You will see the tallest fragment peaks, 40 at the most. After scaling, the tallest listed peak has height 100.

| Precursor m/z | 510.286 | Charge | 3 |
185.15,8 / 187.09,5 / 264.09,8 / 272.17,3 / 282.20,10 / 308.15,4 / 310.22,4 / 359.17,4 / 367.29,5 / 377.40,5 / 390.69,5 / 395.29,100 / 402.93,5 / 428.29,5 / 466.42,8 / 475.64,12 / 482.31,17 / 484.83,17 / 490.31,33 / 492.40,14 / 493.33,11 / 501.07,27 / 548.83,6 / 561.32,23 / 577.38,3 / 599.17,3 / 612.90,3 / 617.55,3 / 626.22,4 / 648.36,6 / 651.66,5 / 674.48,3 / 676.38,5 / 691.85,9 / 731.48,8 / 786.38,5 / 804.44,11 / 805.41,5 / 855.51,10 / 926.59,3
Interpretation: KGAAIGAGTAGLAGGAASK [0.99]
Formula: C64H113N21O22
Bonds covered: 9 of 18
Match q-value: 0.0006
Order not fixed by the main ion series: K1-G8, T9-A10, S18-K19
Peaks accounted for: 490.31 -> y6; 561.32 -> y7; 674.48 -> y8; 731.48 -> y9; 626.22 -> b8; 855.51 -> b11; 428.29 -> b11++; 484.83 -> b12++; 548.83 -> b14++; 577.38 -> b15++; 612.90 -> b16++; 648.36 -> b17++; 359.17 -> y4-NH3; 310.22 -> b4-H2O; 691.85 -> b18++ or y18-H2O++

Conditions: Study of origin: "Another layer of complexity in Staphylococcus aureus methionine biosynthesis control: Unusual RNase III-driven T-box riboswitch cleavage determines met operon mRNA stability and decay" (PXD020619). Material from Staphylococcus aureus subsp. aureus str. Newman was analysed. Recorded for this sample: strain: Newman; material: cells; medium: chemically defined medium without methionine; treatment: methionine addition after methionine deprivation; dose: 10 mM methionine. The protease here was trypsin. MS2 resolution: low (0.5 m/z tolerance).